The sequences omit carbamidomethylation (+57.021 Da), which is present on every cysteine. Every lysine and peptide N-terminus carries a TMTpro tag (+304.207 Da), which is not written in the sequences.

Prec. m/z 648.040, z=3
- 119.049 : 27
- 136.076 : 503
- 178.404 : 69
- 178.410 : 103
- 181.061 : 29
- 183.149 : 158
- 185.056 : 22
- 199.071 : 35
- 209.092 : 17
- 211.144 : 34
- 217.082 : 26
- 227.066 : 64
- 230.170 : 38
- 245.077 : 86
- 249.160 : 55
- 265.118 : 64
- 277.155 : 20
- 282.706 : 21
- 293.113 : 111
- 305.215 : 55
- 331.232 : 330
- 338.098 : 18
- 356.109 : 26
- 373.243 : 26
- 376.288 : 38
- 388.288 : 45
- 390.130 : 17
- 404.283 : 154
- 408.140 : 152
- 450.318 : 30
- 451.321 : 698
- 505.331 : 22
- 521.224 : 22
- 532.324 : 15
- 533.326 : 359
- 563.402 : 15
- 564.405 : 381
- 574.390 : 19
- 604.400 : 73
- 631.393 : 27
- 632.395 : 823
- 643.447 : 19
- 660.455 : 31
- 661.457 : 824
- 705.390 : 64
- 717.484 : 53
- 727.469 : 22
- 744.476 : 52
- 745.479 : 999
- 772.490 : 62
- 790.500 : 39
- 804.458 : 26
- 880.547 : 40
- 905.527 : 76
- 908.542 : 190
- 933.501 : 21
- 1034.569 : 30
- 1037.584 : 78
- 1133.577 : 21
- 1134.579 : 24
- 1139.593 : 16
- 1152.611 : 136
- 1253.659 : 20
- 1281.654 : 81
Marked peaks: 451.321 y(1) +K, 564.405 y(2) +L, 282.706 y(2) 2+, 661.457 y(3) +P, 331.232 y(3) 2+, 790.500 y(4) +E, 905.527 y(5) +D, 1034.569 y(6) +E, 705.390 y(9) 2+ +VLY, 404.283 b(1) +V, 533.326 b(2) +E, 632.395 b(3) +V, 745.479 b(4) +L, 908.542 b(5) +Y, 1037.584 b(6) +E, 1152.611 b(7) +D, 1281.654 b(8) +E, 643.447 y(3)-H2O, 772.490 y(4)-H2O, 727.469 b(4)-H2O, 376.288 a(1), 505.331 a(2), 604.400 a(3), 717.484 a(4), 880.547 a(5), 1253.659 a(8), 183.149 internal-PL-CO, 211.144 internal-PL, 217.082 internal-ED-CO, 227.066 internal-ED-H2O, 245.077 internal-ED, 249.160 internal-LY-CO, 265.118 internal-YE-CO, 277.155 internal-LY, 293.113 internal-YE, 390.130 internal-YED-H2O, 408.140 internal-YED, 521.224 internal-LYED, 136.076 immonium Y, 305.215 tag ion
Proposed sequence: VEVLYEDEPLK
Confidence: confident, 99%
Close rivals: none
Modified residues: only the fixed ones | Calculated mass: 1941.0956 Da | Share of listed intensity explained: 90% | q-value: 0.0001 | Protein's organism: Homo sapiens | Measured neutral mass: 1941.098 Da | Order taken from the database: none

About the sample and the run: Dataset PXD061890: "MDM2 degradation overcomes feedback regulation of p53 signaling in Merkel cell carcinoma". Species sampled: Homo sapiens. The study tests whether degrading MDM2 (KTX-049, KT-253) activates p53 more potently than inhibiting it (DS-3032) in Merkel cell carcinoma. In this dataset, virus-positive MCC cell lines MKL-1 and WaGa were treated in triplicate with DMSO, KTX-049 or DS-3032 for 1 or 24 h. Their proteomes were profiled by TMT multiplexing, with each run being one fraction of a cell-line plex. The protease used was trypsin. MS/MS on Orbitrap Fusion Lumos, fragmentation by HCD.